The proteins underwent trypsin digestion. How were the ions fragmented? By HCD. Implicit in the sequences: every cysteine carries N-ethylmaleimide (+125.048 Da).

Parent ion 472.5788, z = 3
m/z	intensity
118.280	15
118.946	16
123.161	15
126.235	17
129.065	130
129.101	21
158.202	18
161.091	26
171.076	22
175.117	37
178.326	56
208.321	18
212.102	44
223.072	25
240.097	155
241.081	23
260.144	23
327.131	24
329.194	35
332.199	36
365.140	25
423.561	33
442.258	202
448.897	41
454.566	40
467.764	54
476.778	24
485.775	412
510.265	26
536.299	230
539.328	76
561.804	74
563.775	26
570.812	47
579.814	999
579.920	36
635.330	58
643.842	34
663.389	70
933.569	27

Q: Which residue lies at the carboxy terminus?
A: That is arginine (R).

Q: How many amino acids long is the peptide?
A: Length: 13 residues.

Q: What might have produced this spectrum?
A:
1. EQSTSTSRPLPGR, confident, 99%

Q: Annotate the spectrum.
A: 175.117 = y1 +R | 329.194 = y3 +PG | 539.328 = y5 +PL | 442.258 = y8++ +TSR | 485.775 = y9++ +S | 536.299 = y10++ +T | 579.814 = y11++ +S | 643.842 = y12++ +Q | 570.812 = y11-H2O++ | 635.330 = y12-NH3++ | 240.097 = b2-H2O | 241.081 = b2-NH3 | 327.131 = b3-H2O